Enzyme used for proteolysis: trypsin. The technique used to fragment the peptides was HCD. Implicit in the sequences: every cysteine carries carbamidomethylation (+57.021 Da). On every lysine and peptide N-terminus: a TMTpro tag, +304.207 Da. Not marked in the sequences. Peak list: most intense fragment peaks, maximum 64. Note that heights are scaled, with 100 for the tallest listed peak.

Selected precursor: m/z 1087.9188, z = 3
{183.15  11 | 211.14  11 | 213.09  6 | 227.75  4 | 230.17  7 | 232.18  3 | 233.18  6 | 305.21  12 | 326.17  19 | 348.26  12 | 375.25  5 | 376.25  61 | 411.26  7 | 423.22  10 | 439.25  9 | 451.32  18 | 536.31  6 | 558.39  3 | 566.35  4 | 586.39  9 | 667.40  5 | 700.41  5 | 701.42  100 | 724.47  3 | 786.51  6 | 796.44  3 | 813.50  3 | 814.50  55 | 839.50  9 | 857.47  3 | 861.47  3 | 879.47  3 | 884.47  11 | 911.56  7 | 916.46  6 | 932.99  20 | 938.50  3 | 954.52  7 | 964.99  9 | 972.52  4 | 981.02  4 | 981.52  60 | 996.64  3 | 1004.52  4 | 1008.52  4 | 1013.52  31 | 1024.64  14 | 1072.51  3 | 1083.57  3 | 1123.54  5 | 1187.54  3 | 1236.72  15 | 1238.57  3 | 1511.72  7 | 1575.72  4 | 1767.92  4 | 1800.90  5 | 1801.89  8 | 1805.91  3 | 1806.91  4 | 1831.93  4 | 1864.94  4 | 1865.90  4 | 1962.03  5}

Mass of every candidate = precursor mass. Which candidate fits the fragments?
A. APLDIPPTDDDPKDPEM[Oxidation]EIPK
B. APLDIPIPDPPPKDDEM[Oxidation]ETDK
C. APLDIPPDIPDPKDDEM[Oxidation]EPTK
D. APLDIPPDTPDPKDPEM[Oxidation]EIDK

Option B. Matched b and y ion counts: 6 for A, 17 for B, 9 for C and 7 for D.

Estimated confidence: very strong
Fragment assignments:
y1: 451.32
y2: 566.35
y3: 667.40
y4: 796.44
y6: 1072.51
y7: 1187.54
y10: 1831.93
y10^2+: 916.46
y11^2+: 964.99
y12^2+: 1013.52
b1: 376.25
b3: 586.39
b4: 701.42
b5: 814.50
b6: 911.56
b7: 1024.64
b9: 1236.72
y5-64: 879.47
y6-64: 1008.52
y7-64: 1123.54
y8-64: 1238.57
y10-64: 1767.92
y10-64^2+: 884.47
y11-64^2+: 932.99
y12-64: 1962.03
y12-64^2+: 981.52
y12-18^2+: 1004.52
a1: 348.26
a3: 558.39
a5: 786.51
a7: 996.64
internal PL-28: 183.15
internal PL: 211.14
internal PD: 213.09
internal PLD: 326.17
internal PIPD: 423.22
internal PLDI: 439.25
internal PLDIP: 536.31
internal PPPK: 724.47
internal PPPKD: 839.50
internal PPKDD: 857.47
internal PPPKDD: 954.52
tag ion: 305.21